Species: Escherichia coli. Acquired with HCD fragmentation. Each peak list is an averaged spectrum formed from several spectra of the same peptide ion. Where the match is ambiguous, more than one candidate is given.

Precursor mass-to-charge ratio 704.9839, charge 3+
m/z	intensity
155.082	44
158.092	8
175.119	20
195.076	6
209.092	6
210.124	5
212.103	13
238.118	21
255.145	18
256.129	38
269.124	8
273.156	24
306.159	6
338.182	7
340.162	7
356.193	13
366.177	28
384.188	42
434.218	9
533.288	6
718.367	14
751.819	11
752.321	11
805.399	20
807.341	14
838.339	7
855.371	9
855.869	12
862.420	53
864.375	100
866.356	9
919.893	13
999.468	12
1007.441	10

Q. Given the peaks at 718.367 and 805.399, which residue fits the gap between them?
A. Gap of 87.032 observed, consistent with residue mass 87.032 for serine (S).

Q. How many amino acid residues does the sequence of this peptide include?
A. 20 amino acid residues.

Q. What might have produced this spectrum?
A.
- PGTQPQTCPTCHGSGQVQMR | 99%

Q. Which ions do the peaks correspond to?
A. [(155.082, "b2"), (158.092, "y1-NH3"), (175.119, "y1"), (238.118, "b3-H2O"), (256.129, "b3"), (306.159, "y2"), (356.193, "a4"), (366.177, "b4-H2O"), (384.188, "b4"), (434.218, "y3"), (533.288, "y4"), (718.367, "y6"), (805.399, "y7"), (862.420, "y8")]

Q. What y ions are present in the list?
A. y1, y2, y3, y4, y6, y7 and y8.

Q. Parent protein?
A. Chaperone protein DnaJ (dnaJ, P08622), residues 154 to 173.

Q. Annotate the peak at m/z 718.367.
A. m/z 718.367 is identified as y6, representing the last 6 residues (GQVQMR), charge 1+.

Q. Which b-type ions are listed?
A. b2, b3 and b4.